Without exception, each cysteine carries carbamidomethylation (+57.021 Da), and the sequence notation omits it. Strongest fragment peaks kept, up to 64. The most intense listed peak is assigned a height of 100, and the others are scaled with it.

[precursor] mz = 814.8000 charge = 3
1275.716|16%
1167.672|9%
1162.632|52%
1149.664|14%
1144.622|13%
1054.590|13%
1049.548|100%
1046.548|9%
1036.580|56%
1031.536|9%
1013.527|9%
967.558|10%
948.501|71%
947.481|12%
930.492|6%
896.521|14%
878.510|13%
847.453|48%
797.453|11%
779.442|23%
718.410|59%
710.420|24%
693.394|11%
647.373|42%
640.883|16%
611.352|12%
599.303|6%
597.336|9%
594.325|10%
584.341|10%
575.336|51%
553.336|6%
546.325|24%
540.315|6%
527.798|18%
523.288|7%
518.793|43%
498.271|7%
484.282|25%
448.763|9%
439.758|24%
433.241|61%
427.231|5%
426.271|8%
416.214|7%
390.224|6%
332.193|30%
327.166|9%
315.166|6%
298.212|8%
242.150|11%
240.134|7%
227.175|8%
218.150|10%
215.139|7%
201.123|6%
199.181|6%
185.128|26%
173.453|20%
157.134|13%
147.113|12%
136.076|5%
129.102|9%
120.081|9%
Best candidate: IALQNAVSVASLLLTTEATITNAK, probability 99%
Modifications: none | Formula: C107H188N28O36 | Theoretical neutral mass: 2441.3741 Da | Error: +1.7 ppm | Share of listed intensity explained: 75% | Bond coverage: 22 of 23 | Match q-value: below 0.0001 | Protein: Chaperonin GroEL (groL, A0AA86AMM9) | Neutral mass: 2441.378 Da
Fragment annotation:
129.102: y1-H2O
147.113: y1
157.134: a2
185.128: b2
199.181: int. LL-CO
201.123: y2-NH3
215.139: int. LT
218.150: y2
227.175: int. LL
242.150: int. LQ
298.212: b3
315.166: y3-NH3
332.193: y3
416.214: y4-NH3
426.271: b4
427.231: int. ALQN
433.241: y4
523.288: b5-NH3
540.315: b5
546.325: y5
594.325: b6-NH3
611.352: b6
647.373: y6
693.394: b7-NH3
710.420: b7
718.410: y7
779.442: b8-H2O
797.453: b8
847.453: y8
878.510: b9-H2O
896.521: b9
930.492: y9-H2O
948.501: y9
967.558: b10
1031.536: y10-H2O
1036.580: b11-H2O
1049.548: y10
1054.590: b11
1144.622: y11-H2O
1149.664: b12-H2O
1162.632: y11
1167.672: b12
1275.716: y12

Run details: The study's record names Sulfurospirillum multivorans and Sulfurospirillum cavolei NBRC 109482. Sample details: material: cells; extract: crude extract, short SDS gel cleanup. Digest: trypsin. These are HCD spectra acquired on Orbitrap Fusion.